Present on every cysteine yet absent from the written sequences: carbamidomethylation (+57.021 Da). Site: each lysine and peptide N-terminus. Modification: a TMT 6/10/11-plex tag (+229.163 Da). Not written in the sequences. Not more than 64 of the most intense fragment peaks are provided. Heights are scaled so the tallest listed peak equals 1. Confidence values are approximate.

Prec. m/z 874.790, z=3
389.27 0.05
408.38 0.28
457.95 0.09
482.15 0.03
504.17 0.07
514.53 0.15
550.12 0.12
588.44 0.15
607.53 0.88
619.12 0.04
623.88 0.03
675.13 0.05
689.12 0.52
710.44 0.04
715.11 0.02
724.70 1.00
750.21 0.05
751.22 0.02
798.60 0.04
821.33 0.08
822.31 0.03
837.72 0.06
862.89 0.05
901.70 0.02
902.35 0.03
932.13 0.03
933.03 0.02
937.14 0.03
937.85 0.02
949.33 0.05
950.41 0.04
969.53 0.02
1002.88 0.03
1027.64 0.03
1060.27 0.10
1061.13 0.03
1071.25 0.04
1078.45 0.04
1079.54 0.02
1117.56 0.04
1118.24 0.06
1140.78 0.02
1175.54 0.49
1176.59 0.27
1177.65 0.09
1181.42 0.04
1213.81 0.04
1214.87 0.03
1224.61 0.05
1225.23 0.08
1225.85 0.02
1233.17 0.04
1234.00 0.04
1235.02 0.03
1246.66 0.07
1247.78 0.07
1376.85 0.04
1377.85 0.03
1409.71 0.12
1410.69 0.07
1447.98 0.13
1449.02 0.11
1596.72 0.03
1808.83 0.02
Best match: LKDVIADYAPEQAMDDVDR - 0.99
Elemental formula: C108[13C]8H186N26[15N]2O38S | Monoisotopic mass: 2621.3413 Da | Backbone bonds with an ion: 16 of 18 | From protein: Uncharacterized protein (PAPYR_10844, A0ABQ8U513) | Protein's organism: Paratrimastix pyriformis
Fragment ions:
389.27 0.05 "y3+"
408.38 0.28 "b3++"
457.95 0.09 "b4++"
482.15 0.03 "none"
504.17 0.07 "y4+"
514.53 0.15 "b5++"
550.12 0.12 "b6++"
588.44 0.15 "y10++"
607.53 0.88 "b7++"
619.12 0.04 "none"
623.88 0.03 "y11++"
675.13 0.05 "none"
689.12 0.52 "b8++"
710.44 0.04 "none"
715.11 0.02 "none"
724.70 1.00 "b9++"
750.21 0.05 "y6+"
751.22 0.02 "y6+ 13C"
798.60 0.04 "none"
821.33 0.08 "y7+"
822.31 0.03 "y7+ 13C"
837.72 0.06 "b11++"
862.89 0.05 "none"
901.70 0.02 "b12++"
902.35 0.03 "none"
932.13 0.03 "none"
933.03 0.02 "none"
937.14 0.03 "b13++"
937.85 0.02 "none"
949.33 0.05 "y8+"
950.41 0.04 "none"
969.53 0.02 "none"
1002.88 0.03 "b14++"
1027.64 0.03 "b5+"
1060.27 0.10 "b15++"
1061.13 0.03 "none"
1071.25 0.04 "none"
1078.45 0.04 "y9+"
1079.54 0.02 "y9+ 13C"
1117.56 0.04 "b16++"
1118.24 0.06 "none"
1140.78 0.02 "y18++"
1175.54 0.49 "y10+"
1176.59 0.27 "y10+ 13C"
1177.65 0.09 "none"
1181.42 0.04 "none"
1213.81 0.04 "b7+"
1214.87 0.03 "b7+ 13C"
1224.61 0.05 "b18++"
1225.23 0.08 "none"
1225.85 0.02 "none"
1233.17 0.04 "none"
1234.00 0.04 "none"
1235.02 0.03 "none"
1246.66 0.07 "y11+"
1247.78 0.07 "y11+ 13C"
1376.85 0.04 "b8+"
1377.85 0.03 "b8+ 13C"
1409.71 0.12 "y12+"
1410.69 0.07 "y12+ 13C"
1447.98 0.13 "b9+"
1449.02 0.11 "b9+ 13C"
1596.72 0.03 "none"
1808.83 0.02 "none"

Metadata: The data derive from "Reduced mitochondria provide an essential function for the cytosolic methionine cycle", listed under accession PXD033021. The sample material stems from Paratrimastix pyriformis. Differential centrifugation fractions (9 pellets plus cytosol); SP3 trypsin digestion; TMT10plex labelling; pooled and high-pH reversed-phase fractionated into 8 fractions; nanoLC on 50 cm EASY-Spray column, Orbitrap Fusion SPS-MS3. Sample conditions: material: cells; tmt channels: differential centrifugation subcellular fractions (LOPIT). Protease used: trypsin. Instrument = Orbitrap Fusion; fragmentation = CID. Fragments were measured at unit resolution, so match them within 0.5 m/z.